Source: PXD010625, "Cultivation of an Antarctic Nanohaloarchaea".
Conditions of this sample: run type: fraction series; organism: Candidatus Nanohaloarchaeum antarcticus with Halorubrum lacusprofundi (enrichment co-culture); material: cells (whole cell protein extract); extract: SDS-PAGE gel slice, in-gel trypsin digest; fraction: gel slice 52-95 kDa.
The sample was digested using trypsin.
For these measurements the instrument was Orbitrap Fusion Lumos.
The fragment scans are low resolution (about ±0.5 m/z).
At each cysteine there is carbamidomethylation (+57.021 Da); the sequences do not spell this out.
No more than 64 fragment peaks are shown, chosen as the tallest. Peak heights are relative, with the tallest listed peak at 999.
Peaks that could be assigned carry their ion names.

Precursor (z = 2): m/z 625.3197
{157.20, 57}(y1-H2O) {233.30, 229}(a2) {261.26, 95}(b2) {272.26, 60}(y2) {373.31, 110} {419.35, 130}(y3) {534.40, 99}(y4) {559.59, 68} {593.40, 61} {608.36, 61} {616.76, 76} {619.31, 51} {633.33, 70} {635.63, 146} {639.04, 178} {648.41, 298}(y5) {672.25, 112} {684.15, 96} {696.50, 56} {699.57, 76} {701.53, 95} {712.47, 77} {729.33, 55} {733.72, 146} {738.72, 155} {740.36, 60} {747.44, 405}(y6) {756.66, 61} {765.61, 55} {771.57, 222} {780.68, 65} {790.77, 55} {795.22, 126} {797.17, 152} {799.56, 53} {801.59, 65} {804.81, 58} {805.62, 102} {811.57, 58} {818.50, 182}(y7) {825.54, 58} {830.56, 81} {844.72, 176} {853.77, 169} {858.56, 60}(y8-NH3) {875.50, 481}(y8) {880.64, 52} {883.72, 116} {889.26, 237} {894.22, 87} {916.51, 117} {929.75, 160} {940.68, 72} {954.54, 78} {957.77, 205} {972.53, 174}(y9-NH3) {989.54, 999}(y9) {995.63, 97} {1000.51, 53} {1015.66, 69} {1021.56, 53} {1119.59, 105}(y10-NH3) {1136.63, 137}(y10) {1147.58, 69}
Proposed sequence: LFNGAVNDFPR
Estimated confidence: 0.99
Alternative assignments: none found
Formula: C57H84N16O16 | Matched intensity: 42% | Bond coverage: 9 of 10 | Observed mass: 1248.625 Da | Residues the ladder does not order: P10-R11